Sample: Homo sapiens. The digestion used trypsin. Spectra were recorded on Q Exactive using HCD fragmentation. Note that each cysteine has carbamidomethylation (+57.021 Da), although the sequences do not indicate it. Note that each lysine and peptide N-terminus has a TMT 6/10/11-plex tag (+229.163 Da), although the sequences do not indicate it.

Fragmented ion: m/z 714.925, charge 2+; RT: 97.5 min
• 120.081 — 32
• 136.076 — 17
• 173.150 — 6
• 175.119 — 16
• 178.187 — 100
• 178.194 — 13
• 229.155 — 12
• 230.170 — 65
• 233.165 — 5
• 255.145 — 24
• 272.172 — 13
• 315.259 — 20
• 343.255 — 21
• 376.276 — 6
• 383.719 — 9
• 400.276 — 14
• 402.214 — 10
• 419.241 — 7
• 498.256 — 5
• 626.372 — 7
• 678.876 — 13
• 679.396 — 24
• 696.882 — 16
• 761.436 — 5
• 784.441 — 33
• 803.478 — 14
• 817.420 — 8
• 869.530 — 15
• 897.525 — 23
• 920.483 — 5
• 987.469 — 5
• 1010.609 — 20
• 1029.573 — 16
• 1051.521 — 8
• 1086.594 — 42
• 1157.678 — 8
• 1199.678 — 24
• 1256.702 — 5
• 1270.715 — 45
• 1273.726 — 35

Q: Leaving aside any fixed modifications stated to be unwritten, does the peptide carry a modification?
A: No, none to report.

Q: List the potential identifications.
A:
1) LGPETGLLFPR (prob. 0.99)

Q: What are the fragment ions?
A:
- y1, 175.119
- y2, 272.172
- y3, 419.241
- y7, 803.478
- y9, 1029.573
- y10, 1086.594
- b1, 343.255
- b2, 400.276
- b4, 626.372
- b6, 784.441
- b7, 897.525
- b8, 1010.609
- b9, 1157.678
- y2-NH3, 255.145
- y3-NH3, 402.214
- a1, 315.259
- a7, 869.530
- internal PETGL, 498.256
- imm F, 120.081
- tag ion, 230.170

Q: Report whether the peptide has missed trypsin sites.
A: No missed cleavages.

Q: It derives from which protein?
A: Methionine--tRNA ligase, mitochondrial (MARS2, Q96GW9), residues 569 to 579.